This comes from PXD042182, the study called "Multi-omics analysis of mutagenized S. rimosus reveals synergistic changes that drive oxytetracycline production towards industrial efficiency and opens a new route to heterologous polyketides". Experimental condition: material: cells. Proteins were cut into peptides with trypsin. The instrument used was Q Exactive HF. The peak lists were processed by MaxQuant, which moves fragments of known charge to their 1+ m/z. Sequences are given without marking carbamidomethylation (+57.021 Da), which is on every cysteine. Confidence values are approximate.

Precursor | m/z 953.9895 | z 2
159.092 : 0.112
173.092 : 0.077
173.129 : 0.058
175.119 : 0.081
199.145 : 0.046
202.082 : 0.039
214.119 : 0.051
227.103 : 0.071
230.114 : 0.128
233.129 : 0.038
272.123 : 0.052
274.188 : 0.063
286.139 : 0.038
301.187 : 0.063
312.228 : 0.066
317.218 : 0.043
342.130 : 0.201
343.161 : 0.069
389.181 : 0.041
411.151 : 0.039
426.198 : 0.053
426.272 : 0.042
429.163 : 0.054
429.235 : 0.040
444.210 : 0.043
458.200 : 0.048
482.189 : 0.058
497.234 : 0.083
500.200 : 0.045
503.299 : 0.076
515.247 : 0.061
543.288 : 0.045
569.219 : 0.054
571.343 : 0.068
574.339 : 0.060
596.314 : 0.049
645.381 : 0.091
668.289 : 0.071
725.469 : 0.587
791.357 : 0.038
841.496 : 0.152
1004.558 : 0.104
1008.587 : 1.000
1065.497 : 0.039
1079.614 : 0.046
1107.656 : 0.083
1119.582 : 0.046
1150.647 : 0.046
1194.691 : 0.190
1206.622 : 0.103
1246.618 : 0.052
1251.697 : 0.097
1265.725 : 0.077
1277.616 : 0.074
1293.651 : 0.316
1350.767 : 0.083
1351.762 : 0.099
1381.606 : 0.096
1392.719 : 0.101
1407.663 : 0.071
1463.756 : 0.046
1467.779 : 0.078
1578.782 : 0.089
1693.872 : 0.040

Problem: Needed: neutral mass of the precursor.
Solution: Evaluating 2 × (m/z − 1.00728) gives 1905.964 Da.

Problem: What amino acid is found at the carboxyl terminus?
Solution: K, lysine.

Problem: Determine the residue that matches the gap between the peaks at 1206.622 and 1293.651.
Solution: The distance between the peaks is 87.029, which fits the residue mass of serine (S), 87.032.

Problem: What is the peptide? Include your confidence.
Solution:
#1 TAGVDAVSSDYPVAAWAVK 90%

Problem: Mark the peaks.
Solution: 159.09 Imm-W, 173.09 b2, 230.11 b3, 272.12 internal GVD, 286.14 internal VDA, 317.22 y3, 343.16 internal AGVD, 426.20 b5-H2O, 444.21 b5, 497.23 b6-H2O, 503.30 y4, 515.25 b6, 574.34 y5, 841.50 y8, 1004.56 y9, 1119.58 y10, 1206.62 y11, 1293.65 y12, 1392.72 y13, 1463.76 y14, 1578.78 y15

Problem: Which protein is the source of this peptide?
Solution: Glutamine-binding periplasmic protein (glnH4, A0ABY3YZ41), residues 234 to 252.